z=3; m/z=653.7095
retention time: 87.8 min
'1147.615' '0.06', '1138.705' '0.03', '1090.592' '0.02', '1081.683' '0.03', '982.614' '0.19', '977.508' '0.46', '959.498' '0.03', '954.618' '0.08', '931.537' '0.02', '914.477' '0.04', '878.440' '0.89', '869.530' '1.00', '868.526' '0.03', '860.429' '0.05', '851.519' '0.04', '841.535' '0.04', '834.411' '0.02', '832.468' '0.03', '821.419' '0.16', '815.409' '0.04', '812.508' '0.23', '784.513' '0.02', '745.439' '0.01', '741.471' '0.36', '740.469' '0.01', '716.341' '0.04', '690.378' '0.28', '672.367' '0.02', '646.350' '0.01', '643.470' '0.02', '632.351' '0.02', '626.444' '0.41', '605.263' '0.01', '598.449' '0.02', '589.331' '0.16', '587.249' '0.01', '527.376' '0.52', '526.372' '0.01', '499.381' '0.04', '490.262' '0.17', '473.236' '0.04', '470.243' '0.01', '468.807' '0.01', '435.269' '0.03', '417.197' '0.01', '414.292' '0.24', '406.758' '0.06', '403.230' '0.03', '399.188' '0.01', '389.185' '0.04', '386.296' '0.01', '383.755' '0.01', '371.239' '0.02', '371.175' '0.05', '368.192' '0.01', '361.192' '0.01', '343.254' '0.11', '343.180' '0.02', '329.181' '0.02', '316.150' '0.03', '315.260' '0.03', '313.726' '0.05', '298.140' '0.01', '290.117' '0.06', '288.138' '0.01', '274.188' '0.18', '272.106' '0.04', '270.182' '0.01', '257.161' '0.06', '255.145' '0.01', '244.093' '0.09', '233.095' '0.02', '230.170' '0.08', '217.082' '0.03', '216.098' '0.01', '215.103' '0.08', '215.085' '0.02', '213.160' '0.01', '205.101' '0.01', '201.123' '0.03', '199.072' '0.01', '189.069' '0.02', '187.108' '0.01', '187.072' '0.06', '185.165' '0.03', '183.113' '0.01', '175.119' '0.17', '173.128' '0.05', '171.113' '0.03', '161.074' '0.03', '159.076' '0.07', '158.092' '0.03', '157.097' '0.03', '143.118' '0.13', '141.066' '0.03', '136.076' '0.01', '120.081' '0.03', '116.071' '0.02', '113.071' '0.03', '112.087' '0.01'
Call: [TMT6plex]-IALVN[Deamidated]AGIVGMTVSEVR
ID confidence: 99%
PTMs: a TMT 6/10/11-plex tag on the N-terminus and deamidation on N5
Formula: C83[13C]4H152N21[15N]O26S
Theoretical neutral mass: 1958.1073 Da
Share of listed intensity explained: 90%
Bond coverage: 16 of 16
Source protein: Nitrogen regulatory protein P-II (glnB, P0A3F4)
Location: 18-34
Order not shown by the fragments: none
Fragment matches: 869.530 (b7), 878.440 (y8), 527.376 (b3), 977.508 (y9), 626.444 (b4), 741.471 (b5), 690.378 (y6), 414.292 (b2), 812.508 (b6), 982.614 (b8), 274.188 (y2), 175.119 (y1), 490.262 (y4), 589.331 (y5), 821.419 (y7), 143.118 (GI-CO internal), 343.254 (b1), 244.093 (N[Deamidated]AG internal), 954.618 (a8), 215.103 (VN[Deamidated] internal), 230.170 (tag ion), 159.076 (N[Deamidated]A-CO internal), 187.072 (N[Deamidated]A internal), 257.161 (y2-NH3), 290.117 (GMT internal), 1147.615 (y11), 860.429 (y8-H2O), 173.128 (TV-CO internal), 272.106 (GMT-H2O internal), 499.381 (a3), 841.535 (a7), 851.519 (b7-H2O), 473.236 (y4-NH3), 389.185 (VGMT internal), 217.082 (SE internal), 403.230 (y3), 171.113 (GI internal), 158.092 (y1-NH3), 315.260 (a1), 201.123 (TV internal), 959.498 (y9-H2O), 157.097 (VG internal), 316.150 (VSE internal), 1138.705 (b10), 161.074 (GM-CO internal), 185.165 (LV-CO internal), 1081.683 (b9), 233.095 (MT internal), 189.069 (GM internal), 672.367 (y6-H2O), 598.449 (a4), 215.085 (MT-H2O internal), 784.513 (a6), 1090.592 (y10), 205.101 (MT-CO internal), 183.113 (TV-H2O internal), 213.160 (LV internal), 298.140 (VSE-H2O internal), 187.108 (VS internal), 386.296 (a2), 270.182 (GIV internal), 288.138 (VGM internal), 199.072 (SE-H2O internal), 417.197 (TVSE internal), 112.087 (immonium R-NH3)

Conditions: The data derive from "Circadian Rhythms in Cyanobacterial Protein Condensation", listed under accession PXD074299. The biological material was derived from Synechococcus elongatus PCC 7942 = FACHB-805. The sample: strain: PCC 7942; time: dawn; extract: insoluble pellet fraction. The proteins were cleaved with trypsin. Instrument: Orbitrap Fusion Lumos; fragmentation: HCD.